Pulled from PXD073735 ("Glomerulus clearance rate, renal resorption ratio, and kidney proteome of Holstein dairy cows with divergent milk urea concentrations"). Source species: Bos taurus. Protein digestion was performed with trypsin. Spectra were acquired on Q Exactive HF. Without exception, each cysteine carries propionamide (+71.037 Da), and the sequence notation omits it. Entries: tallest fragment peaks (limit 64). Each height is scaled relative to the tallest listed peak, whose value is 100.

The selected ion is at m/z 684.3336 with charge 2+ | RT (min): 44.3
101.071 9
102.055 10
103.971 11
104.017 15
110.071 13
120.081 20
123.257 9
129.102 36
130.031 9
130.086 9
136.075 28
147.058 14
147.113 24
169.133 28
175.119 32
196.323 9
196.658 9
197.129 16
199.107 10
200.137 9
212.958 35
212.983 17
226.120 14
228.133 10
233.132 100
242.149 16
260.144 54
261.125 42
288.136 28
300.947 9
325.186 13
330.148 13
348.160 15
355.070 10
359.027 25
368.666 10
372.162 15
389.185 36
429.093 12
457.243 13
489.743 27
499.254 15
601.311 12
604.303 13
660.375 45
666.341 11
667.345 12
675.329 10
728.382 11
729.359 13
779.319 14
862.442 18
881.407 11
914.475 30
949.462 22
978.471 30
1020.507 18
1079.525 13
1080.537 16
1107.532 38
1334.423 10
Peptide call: M[+15.9949]LSASSDPMSVVK (0.99)
Modifications: oxidation on M1; Molecular formula: C56H98N14O21S2; Calculated monoisotopic mass: 1366.6472 Da; Error: +4.0 ppm; Share of listed intensity explained: 34%; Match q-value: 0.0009
Fragment ions: 147.113 y1 | 660.375 y6 | 862.442 y8 | 949.462 y9 | 1020.507 y10 | 1107.532 y11 | 261.125 b2 | 348.160 b3 | 129.102 y1-H2O | 130.086 y1-NH3 | 197.129 b2-CH4SO | 330.148 b3-H2O | 233.132 a2 | 675.329 prec-H2O 2+